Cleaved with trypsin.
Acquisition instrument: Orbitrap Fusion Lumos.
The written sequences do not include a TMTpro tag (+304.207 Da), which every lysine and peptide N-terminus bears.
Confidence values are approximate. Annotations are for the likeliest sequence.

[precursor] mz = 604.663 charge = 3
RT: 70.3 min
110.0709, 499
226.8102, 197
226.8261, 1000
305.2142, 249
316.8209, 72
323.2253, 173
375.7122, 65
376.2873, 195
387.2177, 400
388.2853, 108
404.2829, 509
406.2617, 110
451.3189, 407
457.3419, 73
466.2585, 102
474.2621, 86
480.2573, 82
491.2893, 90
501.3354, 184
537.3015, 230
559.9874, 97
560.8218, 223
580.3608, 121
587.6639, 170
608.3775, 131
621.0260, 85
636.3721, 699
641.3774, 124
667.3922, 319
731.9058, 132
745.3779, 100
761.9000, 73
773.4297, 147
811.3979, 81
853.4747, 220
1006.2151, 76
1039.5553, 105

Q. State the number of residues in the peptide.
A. Residue count: 9.

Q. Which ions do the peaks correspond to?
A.
m/z 451.3189: y1
m/z 580.3608: y2
m/z 667.3922: y3
m/z 853.4747: y4
m/z 1039.5553: y5
m/z 406.2617: b1
m/z 537.3015: b2
m/z 636.3721: b3
m/z 773.4297: b4
m/z 387.2177: b4++
m/z 480.2573: b5++
m/z 608.3775: a3
m/z 110.0709: imm H
m/z 305.2142: cleaved tag

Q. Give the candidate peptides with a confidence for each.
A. TMVHWWSQ[Deamidated]K
Confidence: 99%

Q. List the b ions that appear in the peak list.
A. b1, b2, b3, b4 and b5.

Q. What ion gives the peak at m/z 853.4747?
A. What appears at m/z 853.4747 is y4, namely the last 4 residues (WSQK), charge 1+.

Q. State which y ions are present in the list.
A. y1, y2, y3, y4 and y5.

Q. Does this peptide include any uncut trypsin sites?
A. None.